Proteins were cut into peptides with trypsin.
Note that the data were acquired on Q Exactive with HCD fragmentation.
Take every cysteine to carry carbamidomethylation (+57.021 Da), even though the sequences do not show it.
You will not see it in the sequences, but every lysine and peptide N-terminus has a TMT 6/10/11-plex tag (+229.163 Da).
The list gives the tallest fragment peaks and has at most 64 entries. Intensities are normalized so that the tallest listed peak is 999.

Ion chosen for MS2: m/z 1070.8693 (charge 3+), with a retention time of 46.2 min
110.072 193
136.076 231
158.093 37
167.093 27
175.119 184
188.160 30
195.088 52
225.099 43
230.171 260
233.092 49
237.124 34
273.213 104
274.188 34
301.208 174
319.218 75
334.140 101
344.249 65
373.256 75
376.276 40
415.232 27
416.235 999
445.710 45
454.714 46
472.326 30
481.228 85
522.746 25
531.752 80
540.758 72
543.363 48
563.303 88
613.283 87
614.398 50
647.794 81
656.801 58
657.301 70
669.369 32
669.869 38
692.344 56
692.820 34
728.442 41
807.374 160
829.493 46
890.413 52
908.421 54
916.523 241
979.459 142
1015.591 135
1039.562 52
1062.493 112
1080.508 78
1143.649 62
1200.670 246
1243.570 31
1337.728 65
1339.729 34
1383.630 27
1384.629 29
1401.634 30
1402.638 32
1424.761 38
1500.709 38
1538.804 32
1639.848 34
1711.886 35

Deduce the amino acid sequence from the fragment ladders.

In neutral form, the 3+ precursor at m/z 1070.8693 has a mass of 3209.586 Da.

y ladder (C-terminus first), start = water + proton (19.018):
y1 175.119: +156.101 = R
y2 274.188: +99.069 = V
y3 373.256: +99.068 = V
y4 472.326: +99.070 = V
y5 543.363: +71.037 = A
y6 614.398: +71.035 = A
y7 728.442: +114.044 = N
y8 829.493: +101.051 = T
y9 916.523: +87.030 = S
y10 1015.591: +99.068 = V
y11 1143.649: +128.058 = Q
y12 1200.670: +57.021 = G
y13 1337.728: +137.058 = H
y14 1424.761: +87.033 = S
y15 1538.804: +114.043 = N
y16 1639.848: +101.044 = T
Interval from the last y ion to the full peptide (MH+): 1570.75 = a gap (residues unknown)

Reading from the N-terminal end, the b series starts at a proton (1.007):
b1 301.208: +300.201 = A with the terminal +229.16
b2 416.235: +115.027 = possibly D
b3 563.303: +147.068 = F
b4 692.344: +129.041 = E
b5 807.374: +115.030 = D
b6 908.421: +101.047 = T
b7 979.459: +71.038 = A
b8 1080.508: +101.049 = T
b9 1243.570: +163.062 = Y
b11 1401.634: +158.064 = perhaps A + S, or G + T (order unknown)
b12 1500.709: +99.075 = V

The complement of y 1639.848 lies 71.04 from b 1500.709: A

The steps fix A<gap 115.027>FEDTATY<gap 158.064>VATNSHGQVSTNAAVVVR, where a mass stands for residues that they leave open.

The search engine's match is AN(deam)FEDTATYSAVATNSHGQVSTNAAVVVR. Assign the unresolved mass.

115.027: N(deam), 115.027 by calculation
158.064: SA, 158.069 by calculation
Total: 3209.579 Da calculated, 3209.586 Da from the precursor.

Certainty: high
Peak annotations: Imm-H (110.072), Imm-Y (136.076), y1-NH3 (158.093), int. HG-CO (167.093), y1 (175.119), int. HG (195.088), int. SH (225.099), tag ion (230.171), a1 (273.213), y2 (274.188), b1 (301.208), y3 (373.256), b2 (416.235), y4 (472.326), y5 (543.363), b3 (563.303), y6 (614.398), y13^2+ (669.369), y13^2+ 13C (669.869), b4 (692.344), y7 (728.442), b5 (807.374), y8 (829.493), b6-H2O (890.413), b6 (908.421), y9 (916.523), b7 (979.459), y10 (1015.591), b8-H2O (1062.493), b8 (1080.508), y11 (1143.649), y12 (1200.670), b9 (1243.570), y13 (1337.728), b11-H2O (1383.630), b11-H2O 13C (1384.629), b11 (1401.634), b11 13C (1402.638), y14 (1424.761), b12 (1500.709), y15 (1538.804), y16 (1639.848)